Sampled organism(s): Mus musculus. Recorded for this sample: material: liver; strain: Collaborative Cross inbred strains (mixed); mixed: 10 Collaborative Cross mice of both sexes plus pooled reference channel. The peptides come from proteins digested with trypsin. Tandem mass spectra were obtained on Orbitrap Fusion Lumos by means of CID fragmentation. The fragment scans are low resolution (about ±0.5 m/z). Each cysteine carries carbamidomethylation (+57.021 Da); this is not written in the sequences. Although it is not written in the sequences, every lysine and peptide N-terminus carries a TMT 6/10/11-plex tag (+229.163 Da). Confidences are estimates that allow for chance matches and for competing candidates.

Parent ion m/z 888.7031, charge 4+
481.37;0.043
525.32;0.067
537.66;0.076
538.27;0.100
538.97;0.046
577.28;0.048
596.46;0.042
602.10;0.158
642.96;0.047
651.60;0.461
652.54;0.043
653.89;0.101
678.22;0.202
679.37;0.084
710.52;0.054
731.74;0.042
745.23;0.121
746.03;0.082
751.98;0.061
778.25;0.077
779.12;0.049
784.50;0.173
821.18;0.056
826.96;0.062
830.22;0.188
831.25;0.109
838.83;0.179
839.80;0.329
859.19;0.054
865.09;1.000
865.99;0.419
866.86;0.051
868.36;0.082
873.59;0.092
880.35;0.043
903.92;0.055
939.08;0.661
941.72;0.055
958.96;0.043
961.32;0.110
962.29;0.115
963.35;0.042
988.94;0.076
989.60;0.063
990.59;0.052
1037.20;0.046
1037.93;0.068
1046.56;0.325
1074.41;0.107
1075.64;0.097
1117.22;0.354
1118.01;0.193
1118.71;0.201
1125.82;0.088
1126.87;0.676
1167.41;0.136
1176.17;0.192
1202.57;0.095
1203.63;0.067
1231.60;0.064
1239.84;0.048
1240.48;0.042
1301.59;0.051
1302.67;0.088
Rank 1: IM[Oxidation]STPWLQVCNTFPVLLDYCPGSHNK
Estimated probability: 0.90
PTMs: oxidation on M2 | Formula: C154[13C]8H249N37[15N]2O44S3 | Monoisotopic mass: 3550.7817 Da | Error: +0.5 ppm | Taxon: Mus musculus | Stretches of unproven order: I1-S3, P5-W6, C10-N11, P14-C20, P21-K26
Peak labels: 868.36 (y_6), 865.09 (y_13²⁺), 988.94 (y_15²⁺), 1125.82 (y_17²⁺), 577.28 (b_3), 678.22 (b_4), 961.32 (b_6), 1074.41 (b_7), 1202.57 (b_8), 1301.59 (b_9), 838.83 (b_12²⁺), 653.89 (y_9²⁺ or y_15-H2O³⁺), 679.37 (b_4+i), 1203.63 (b_8+i)